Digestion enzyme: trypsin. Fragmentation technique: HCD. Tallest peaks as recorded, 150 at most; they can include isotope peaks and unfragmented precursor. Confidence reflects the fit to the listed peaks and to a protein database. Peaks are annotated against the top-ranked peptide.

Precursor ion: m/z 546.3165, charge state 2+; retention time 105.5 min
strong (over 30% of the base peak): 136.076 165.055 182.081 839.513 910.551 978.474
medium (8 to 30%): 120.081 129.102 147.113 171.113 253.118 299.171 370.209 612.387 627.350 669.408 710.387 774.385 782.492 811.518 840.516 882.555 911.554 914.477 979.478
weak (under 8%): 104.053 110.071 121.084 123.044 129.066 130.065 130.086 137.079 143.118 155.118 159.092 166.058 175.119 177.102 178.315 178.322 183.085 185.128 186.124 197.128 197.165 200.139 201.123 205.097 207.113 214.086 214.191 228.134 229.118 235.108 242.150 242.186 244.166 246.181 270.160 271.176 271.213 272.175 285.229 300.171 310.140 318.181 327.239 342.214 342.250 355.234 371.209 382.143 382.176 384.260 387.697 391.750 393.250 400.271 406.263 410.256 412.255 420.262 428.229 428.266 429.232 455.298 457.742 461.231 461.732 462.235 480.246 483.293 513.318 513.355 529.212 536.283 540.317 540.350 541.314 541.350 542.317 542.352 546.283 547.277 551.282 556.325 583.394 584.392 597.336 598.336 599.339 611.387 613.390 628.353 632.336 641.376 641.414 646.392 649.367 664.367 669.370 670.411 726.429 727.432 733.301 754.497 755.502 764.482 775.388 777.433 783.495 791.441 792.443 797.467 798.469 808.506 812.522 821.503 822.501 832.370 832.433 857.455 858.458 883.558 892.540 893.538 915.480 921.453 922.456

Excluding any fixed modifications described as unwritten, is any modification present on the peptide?
Nope.

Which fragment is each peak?
y1 +Y at 182.08 | y2 +A at 253.12 | y3 +G at 310.14 | y5 +GL at 480.25 | y6 +A at 551.28 | y7 +L at 664.37 | b2 +KI at 242.19 | b3 +W at 428.27 | b4 +L at 541.35 | b5 +A at 612.39 | b6 +G at 669.41 | b7 +L at 782.49 | b7++ at 391.75 | b8 +G at 839.51 | b8++ at 420.26 | b9 +A at 910.55 | y2-H2O at 235.11 | b3-H2O at 410.26 | b7-H2O at 764.48 | b8-H2O at 821.50 | b9-H2O at 892.54 | a2 at 214.19 | a3 at 400.27 | a4 at 513.36 | a5 at 584.39 | a6 at 641.41 | a7 at 754.50 | a8 at 811.52 | a9 at 882.56 | AG internal at 129.07 | GL-CO internal at 143.12 | GL internal at 171.11 | LA internal at 185.13 | GLG internal at 228.13 | LAG internal at 242.15 | IW-CO internal at 272.18 | AGLG internal at 299.17 | IW internal at 300.17 | LAGL internal at 355.23 | WLA internal at 371.21 | WLAG internal at 428.23 | imm. Y at 136.08 | imm. W at 159.09 | imm. Y isotope at 137.08 | y1 isotope at 183.09 | b4 isotope at 542.35 | b5 isotope at 613.39 | b6 isotope at 670.41 | a7 isotope at 755.50 | b7 isotope at 783.50 | a8 isotope at 812.52 | b8-H2O isotope at 822.50 | b8 isotope at 840.52 | a9 isotope at 883.56 | b9-H2O isotope at 893.54 | b9 isotope at 911.55

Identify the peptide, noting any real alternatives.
{"KIWLAGLGAY": "secure"}

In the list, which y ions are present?
y1, y2, y3, y5, y6 and y7.

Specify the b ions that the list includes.
b2, b3, b4, b5, b6, b7, b8 and b9.